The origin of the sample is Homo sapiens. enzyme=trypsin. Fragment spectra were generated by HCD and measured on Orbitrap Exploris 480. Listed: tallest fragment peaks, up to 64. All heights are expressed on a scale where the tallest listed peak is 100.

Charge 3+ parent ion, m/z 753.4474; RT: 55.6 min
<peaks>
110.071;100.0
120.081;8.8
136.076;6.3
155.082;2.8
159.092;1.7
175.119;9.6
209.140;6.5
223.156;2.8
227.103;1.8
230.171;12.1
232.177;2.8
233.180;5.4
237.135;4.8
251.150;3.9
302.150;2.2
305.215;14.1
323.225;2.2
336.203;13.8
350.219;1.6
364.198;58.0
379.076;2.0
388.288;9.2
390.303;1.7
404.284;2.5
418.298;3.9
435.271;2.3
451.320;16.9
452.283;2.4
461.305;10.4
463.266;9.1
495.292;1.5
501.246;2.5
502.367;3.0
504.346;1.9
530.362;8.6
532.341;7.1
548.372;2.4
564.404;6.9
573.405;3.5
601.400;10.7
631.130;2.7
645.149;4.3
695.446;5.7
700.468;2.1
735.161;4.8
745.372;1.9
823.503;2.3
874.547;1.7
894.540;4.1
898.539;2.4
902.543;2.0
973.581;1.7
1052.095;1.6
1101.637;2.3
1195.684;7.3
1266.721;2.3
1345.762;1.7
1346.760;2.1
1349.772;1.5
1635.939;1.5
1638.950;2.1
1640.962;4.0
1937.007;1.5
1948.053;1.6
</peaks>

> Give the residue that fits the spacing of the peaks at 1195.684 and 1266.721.
The interval measures 71.037 and matches alanine (A), residue mass 71.037.

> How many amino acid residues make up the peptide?
15 residues long.

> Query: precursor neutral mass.
Subtract 1.00728 from the m/z and multiply the result by 3: 2257.320 Da.

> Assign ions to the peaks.
110.071 immonium H; 120.081 immonium F; 155.082 PG internal; 209.140 HV-CO internal; 223.156 LH-CO internal; 237.135 HV internal; 251.150 LH internal; 302.150 PGF internal; 305.215 intact tag; 336.203 a3+; 350.219 LHV internal; 364.198 b3+; 435.271 a4+; 451.320 y1+; 463.266 b4+; 501.246 PGFAQ internal; 502.367 PK[TMTpro]-CO internal; 504.346 K[TMTpro]A internal; 530.362 PK[TMTpro] internal; 564.404 y2+; 601.400 PK[TMTpro]A internal; 695.446 y3+; 700.468 VPK[TMTpro]A internal; 823.503 y4+; 894.540 y5+; 898.539 y11++; 902.543 PK[TMTpro]APGF internal; 1195.684 y8+; 1266.721 y9+

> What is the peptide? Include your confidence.
[Acetyl]-ALHVPK[TMTpro]APGFAQMLK[TMTpro]
Certainty: confident
Other possibilities: n/a